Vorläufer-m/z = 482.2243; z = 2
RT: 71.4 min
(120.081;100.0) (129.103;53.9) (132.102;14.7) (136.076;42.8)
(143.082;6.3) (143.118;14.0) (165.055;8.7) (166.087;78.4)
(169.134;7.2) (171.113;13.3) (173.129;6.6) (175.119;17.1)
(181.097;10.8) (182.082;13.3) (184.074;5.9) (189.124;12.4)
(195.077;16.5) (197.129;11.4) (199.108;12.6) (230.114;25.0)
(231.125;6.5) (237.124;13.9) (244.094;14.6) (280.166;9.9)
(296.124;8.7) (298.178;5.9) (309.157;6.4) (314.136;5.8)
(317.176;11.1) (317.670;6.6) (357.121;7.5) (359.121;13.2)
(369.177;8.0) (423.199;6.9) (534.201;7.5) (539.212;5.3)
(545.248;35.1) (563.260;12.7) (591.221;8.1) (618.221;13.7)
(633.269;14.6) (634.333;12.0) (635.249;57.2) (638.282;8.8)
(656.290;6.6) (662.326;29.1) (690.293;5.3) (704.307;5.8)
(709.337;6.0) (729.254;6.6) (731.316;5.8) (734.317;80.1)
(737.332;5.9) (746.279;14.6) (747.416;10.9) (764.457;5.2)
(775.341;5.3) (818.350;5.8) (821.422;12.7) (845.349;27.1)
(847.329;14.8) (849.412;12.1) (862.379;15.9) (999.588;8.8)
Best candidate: NEDPTVAAF
Match probability: 0.99
Alternatives: none
PTMs: none
Precursor mass error: -0.5 ppm
Bonds covered: 5 of 8
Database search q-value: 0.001
From protein: Protein mono-ADP-ribosyltransferase PARP9 (PARP9, Q8IXQ6)
Taxon: Homo sapiens
Precursor neutral mass: 962.434 Da
Order taken from the database: N1-E2, P4-V6
Fragment matches: imm F at 120.081, y1 at 166.087, y2 at 237.124, b2 at 244.094, internal-PTV-H2O at 280.166, internal-DPT-H2O at 296.124, internal-PTV at 298.178, internal-DPT at 314.136, b3 at 359.121, b5-H2O at 539.212, b6-H2O at 638.282, b6 at 656.290

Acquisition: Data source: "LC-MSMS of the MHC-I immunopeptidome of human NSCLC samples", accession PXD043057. Biological source: Homo sapiens. The workflow contained no protease digestion step. The data come from orbitrap.